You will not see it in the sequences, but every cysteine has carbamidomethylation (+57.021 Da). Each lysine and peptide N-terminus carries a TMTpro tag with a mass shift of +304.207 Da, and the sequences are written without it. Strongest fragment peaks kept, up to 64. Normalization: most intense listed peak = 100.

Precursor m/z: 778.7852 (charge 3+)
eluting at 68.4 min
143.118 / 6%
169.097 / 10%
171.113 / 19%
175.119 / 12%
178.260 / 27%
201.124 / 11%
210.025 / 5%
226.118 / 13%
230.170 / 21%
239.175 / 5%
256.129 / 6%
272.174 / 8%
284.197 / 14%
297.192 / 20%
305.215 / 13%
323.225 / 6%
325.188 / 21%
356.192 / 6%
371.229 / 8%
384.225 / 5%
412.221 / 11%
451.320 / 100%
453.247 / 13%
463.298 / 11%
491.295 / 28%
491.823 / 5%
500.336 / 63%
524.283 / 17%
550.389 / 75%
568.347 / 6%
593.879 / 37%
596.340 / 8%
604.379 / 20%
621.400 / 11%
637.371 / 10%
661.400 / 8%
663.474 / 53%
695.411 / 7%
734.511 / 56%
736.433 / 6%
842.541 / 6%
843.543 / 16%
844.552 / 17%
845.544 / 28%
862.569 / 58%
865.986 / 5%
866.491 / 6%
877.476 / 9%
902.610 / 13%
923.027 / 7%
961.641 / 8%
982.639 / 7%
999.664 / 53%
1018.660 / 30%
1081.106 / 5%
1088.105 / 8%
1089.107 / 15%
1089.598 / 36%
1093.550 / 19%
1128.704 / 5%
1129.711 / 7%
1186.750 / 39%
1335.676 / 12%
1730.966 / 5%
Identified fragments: [(175.12, "y(1)"), (305.22, "intact tag"), (463.30, "a(1)"), (491.30, "b(1)"), (491.82, "y(6)-NH3 2+"), (500.34, "y(6) 2+"), (604.38, "b(2)"), (621.40, "y(8) 2+"), (661.40, "b(3)"), (865.99, "y(13) 2+"), (866.49, "y(13) 2+ 13C"), (877.48, "b(5)"), (902.61, "y(5)"), (982.64, "y(6)-NH3"), (999.66, "y(6)"), (1093.55, "b(7)"), (1128.70, "y(7)"), (1129.71, "y(7) 13C"), (1335.68, "b(9)"), (1730.97, "y(13)")]
Possible peptides:
1. WIGSETDLEPPVVKR - 0.99
Modifications: only the fixed ones; Elemental formula: C94[13C]14H174N22[15N]4O30; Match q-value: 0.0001; Source protein: Protein phosphatase 1 regulatory subunit 12A (Ppp1r12a, Q9DBR7)

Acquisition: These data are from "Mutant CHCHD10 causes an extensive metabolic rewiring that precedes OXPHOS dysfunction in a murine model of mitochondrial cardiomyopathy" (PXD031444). The material is from Mus musculus. Cleaved with trypsin. Fragmentation was carried out by HCD, with Orbitrap Fusion Lumos as the instrument.